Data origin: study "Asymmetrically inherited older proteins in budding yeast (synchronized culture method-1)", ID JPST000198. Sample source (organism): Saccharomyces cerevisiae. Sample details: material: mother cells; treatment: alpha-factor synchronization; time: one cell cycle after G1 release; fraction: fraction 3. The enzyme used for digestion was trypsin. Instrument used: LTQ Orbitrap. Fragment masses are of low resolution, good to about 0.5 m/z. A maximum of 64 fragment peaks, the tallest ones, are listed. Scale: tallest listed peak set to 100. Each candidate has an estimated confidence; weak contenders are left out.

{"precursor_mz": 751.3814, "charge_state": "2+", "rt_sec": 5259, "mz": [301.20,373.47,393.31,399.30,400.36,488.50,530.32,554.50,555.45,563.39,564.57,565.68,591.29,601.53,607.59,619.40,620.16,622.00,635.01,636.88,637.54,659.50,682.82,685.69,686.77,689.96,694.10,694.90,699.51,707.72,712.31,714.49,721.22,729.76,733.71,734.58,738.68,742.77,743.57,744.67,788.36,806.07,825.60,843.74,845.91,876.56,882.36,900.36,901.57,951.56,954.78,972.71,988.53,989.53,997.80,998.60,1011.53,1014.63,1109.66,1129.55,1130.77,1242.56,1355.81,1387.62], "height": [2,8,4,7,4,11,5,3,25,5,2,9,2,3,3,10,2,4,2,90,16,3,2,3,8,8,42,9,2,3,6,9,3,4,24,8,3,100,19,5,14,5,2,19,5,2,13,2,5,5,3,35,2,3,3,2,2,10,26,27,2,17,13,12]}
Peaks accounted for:
y3 373.47
y4 488.50
y5 601.53
y6 714.49
y7 843.74
y8 972.71
y9 1109.66
y9 2+ 555.45
y10 2+ 636.88
y11 1387.62
b3 393.31
b4 530.32
b5 659.50
b6 788.36
b7 901.57
b8 1014.63
b9 1129.55
b9 2+ 565.68
b10 1242.56
b11 1355.81
y7-H2O 825.60
y8-H2O 954.78
parent-H2O 2+ 742.77
Putative IDs:
- NDYHEELLDILK [very strong]
Modifications: none; Calculated mass: 1500.7460 Da; Matched intensity: 63%; Backbone bonds with an ion: 11 of 11; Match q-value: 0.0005; From protein: AP-3 complex subunit beta (APL6, P46682); Species: Saccharomyces cerevisiae